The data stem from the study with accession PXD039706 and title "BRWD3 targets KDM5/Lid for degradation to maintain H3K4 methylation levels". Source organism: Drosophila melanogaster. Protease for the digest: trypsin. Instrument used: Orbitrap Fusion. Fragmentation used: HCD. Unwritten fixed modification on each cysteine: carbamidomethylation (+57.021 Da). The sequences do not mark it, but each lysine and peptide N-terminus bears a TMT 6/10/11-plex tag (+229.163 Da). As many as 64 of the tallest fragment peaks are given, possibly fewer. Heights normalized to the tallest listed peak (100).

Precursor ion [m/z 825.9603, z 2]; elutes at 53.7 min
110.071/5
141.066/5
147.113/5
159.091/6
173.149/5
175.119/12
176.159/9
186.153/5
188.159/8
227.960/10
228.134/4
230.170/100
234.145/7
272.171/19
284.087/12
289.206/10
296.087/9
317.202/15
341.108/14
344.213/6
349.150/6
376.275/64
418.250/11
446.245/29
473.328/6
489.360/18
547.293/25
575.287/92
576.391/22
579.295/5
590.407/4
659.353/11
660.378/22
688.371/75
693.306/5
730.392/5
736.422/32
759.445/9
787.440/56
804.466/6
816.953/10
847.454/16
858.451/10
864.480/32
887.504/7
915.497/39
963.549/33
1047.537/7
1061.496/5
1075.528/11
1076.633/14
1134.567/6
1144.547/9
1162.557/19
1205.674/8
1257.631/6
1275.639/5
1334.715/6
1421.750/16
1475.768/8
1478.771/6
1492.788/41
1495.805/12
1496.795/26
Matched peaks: {"376.28": "y1", "489.36": "y2", "576.39": "y3", "736.42": "y4", "864.48": "y5", "963.55": "y6", "1076.63": "y7", "1205.67": "y8", "1334.72": "y9", "317.20": "b1", "446.25": "b2", "575.29": "b3", "688.37": "b4", "787.44": "b5", "915.50": "b6", "1075.53": "b7", "1162.56": "b8", "1275.64": "b9", "847.45": "y5-NH3", "659.35": "y9-NH3++", "1144.55": "b8-H2O", "1257.63": "b9-H2O", "289.21": "a1", "418.25": "a2", "547.29": "a3", "660.38": "a4", "759.45": "a5", "887.50": "a6", "1047.54": "a7", "1134.57": "a8", "816.95": "parent-H2O++", "228.13": "internal VQ", "230.17": "whole tag"}
Interpretation: SEEIVQCSIK
Confidence: very strong, 99%
Other contenders: -
Modified residues: only the fixed ones; Calculated mass: 1649.9064 Da; Precursor error: -0.2 ppm; From protein: Ubiquitin-conjugating enzyme E2-22 kDa (Ubc4, P52486); Location: 19-28